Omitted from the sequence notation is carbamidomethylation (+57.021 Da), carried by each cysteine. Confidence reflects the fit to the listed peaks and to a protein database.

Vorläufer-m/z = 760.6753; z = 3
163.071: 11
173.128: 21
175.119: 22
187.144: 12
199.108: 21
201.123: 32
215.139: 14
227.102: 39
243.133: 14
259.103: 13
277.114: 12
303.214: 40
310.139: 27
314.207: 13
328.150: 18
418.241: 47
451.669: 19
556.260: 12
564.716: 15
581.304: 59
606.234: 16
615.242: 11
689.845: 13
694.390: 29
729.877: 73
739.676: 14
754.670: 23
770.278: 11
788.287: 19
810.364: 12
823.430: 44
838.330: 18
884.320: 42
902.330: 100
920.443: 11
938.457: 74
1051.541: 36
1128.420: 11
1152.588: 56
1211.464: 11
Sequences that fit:
1) EM[Oxidation]SHSAENPETLDEIYN[Deamidated]RK, 60%
2) EMSH[Oxidation]SAENPETLDEIYN[Deamidated]RK, 15%
3) EM[Oxidation]SHSAENPETLDEIYNR[Deamidated]K, 10%
From protein: Serine-protein kinase ATM (ATM, Q13315); Protein positions: 1133-1151; Species: Homo sapiens
Fragment annotation for the first candidate: 303.214 (y2), 418.241 (y3), 581.304 (y4), 694.390 (y5), 823.430 (y6), 938.457 (y7), 1051.541 (y8), 1152.588 (y9), 689.845 (y11++), 788.287 (b7), 902.330 (b8), 451.669 (b8++), 1128.420 (b10), 564.716 (b10++), 615.242 (b11++), 920.443 (y7-H2O), 770.278 (b7-H2O), 838.330 (b8-CH4SO), 884.320 (b8-H2O), 1211.464 (b11-H2O), 606.234 (b11-H2O++), 754.670 (precursor-H2O+++), 187.144 (internal-TL-CO), 199.108 (internal-PE-CO), 215.139 (internal-TL), 227.102 (internal-PE), 243.133 (internal-EI), 310.139 (internal-PET-H2O), 328.150 (internal-PET), 556.260 (internal-PETLD)

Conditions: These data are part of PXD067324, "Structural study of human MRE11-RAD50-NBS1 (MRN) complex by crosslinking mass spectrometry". The material is from Homo sapiens. Crosslinking mass spectrometry of purified recombinant human MRE11-RAD50-NBS1 (MRN) complex bound to DNA in the presence of ATM, to support cryo-EM structural models of DNA end sensing. One crosslinked gel sample was injected twice with two stepped collision energy settings. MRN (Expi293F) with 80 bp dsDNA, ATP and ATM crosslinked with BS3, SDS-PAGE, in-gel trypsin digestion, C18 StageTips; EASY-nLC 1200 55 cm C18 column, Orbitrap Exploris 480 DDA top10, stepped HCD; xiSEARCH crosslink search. Conditions of this sample: material: purified recombinant MRN complex with ATM and DNA; strain: Expi293F (expression host); treatment: BS3 crosslinking with 80 bp dsDNA, ATP and ATM; extract: in-gel trypsin digest. The digesting enzyme was trypsin. The experiment used Orbitrap Exploris 480 as its mass spectrometer. Multiply charged fragments may be listed at their singly charged m/z, since the data were charge-deconvoluted.